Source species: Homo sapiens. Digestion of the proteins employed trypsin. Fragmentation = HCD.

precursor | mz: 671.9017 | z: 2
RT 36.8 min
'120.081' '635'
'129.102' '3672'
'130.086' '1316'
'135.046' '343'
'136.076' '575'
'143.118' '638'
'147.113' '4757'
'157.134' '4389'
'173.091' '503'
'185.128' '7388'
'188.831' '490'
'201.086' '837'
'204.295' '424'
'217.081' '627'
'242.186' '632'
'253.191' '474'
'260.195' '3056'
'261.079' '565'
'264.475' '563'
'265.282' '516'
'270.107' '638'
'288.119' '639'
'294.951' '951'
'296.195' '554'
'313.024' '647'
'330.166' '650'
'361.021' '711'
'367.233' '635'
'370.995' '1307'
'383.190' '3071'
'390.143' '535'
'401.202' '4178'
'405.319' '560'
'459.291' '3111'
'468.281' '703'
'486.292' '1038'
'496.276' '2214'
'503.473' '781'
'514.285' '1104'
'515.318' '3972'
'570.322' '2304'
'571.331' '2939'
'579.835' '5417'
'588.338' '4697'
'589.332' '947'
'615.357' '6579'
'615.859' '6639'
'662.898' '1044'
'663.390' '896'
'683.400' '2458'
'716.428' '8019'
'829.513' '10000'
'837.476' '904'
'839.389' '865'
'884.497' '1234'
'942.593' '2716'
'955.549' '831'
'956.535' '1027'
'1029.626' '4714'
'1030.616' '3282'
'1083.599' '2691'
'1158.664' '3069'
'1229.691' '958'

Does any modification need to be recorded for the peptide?
None.

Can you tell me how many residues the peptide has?
The peptide has 12 residues.

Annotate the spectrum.
y1-H2O at 129.102, y1-NH3 at 130.086, y1 at 147.113, a2 at 157.134, AE-CO internal at 173.091, b2 at 185.128, AE internal at 201.086, ES internal at 217.081, y2-H2O at 242.186, y2 at 260.195, AES-H2O internal at 270.107, AES internal at 288.119, ESI internal at 330.166, b4-H2O at 383.190, b4 at 401.202, y4 at 459.291, a5 at 486.292, b5-H2O at 496.276, b5 at 514.285, y9²⁺ at 515.318, y5-H2O at 570.322, y10-NH3²⁺ at 571.331, y10²⁺ at 579.835, y5 at 588.338, y11²⁺ at 615.357, y11²⁺ M+1 at 615.859, precursor-H2O²⁺ at 662.898, precursor-NH3²⁺ at 663.390, y6 at 716.428, y7 at 829.513, b8 at 884.497, y8 at 942.593, b9 at 955.549, y9 at 1029.626, b10 at 1083.599, y10 at 1158.664, y11 at 1229.691

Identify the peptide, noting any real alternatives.
IAESILKEAQIK (confident)

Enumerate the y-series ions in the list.
y1, y2, y4, y5, y6, y7, y8, y9, y10 and y11.

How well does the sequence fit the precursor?
The computed m/z is 671.9007; the error is therefore +1.5 ppm.

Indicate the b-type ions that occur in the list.
b2, b4, b5, b8, b9 and b10.